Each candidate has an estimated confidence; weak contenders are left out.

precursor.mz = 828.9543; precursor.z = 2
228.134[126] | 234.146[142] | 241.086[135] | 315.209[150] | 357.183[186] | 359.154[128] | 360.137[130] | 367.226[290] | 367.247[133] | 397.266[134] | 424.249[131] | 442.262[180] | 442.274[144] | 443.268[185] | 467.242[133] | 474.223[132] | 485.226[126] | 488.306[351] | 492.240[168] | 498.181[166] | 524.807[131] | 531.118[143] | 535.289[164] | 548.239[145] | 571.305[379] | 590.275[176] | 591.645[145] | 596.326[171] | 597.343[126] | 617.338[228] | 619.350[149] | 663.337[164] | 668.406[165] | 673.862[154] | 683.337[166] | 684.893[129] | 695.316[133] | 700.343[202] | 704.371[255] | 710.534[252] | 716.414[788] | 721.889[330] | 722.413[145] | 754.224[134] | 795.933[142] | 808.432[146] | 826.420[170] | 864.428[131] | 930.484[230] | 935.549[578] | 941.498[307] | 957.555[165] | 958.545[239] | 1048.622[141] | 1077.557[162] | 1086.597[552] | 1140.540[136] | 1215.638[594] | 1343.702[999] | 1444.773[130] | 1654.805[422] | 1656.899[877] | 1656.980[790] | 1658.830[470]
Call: LTVQEEQIVELVEK 99%
Modifications: none | Elemental formula: C73H125N17O26 | Calculated monoisotopic mass: 1655.8982 Da | Mass error: -2.5 ppm | Explained intensity: 41% | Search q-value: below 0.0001 | Source protein: Kinesin-like protein KIF11 (KIF11, E1BF29) | Residues: 412-425 | Order not shown by the fragments: L1-T2, Q7-I8, L11-K14
Peak annotations:
ion	m/z
b4-18	424.249
b4	442.262
y4	488.306
y9-17^2+	535.289
b5	571.305
y5	617.338
y11-18^2+	663.337
b6	700.343
y6	716.414
y12^2+	721.889
b8	941.498
y8	957.555
y9	1086.597
y10	1215.638
y11	1343.702
precursor	1656.899

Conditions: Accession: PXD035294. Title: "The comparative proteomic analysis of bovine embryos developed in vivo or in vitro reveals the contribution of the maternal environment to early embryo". organism=Bos taurus. Experimental condition: material: pool of 4 embryos; time: blastocyst. Protease for the digest: trypsin. Recorded on timsTOF.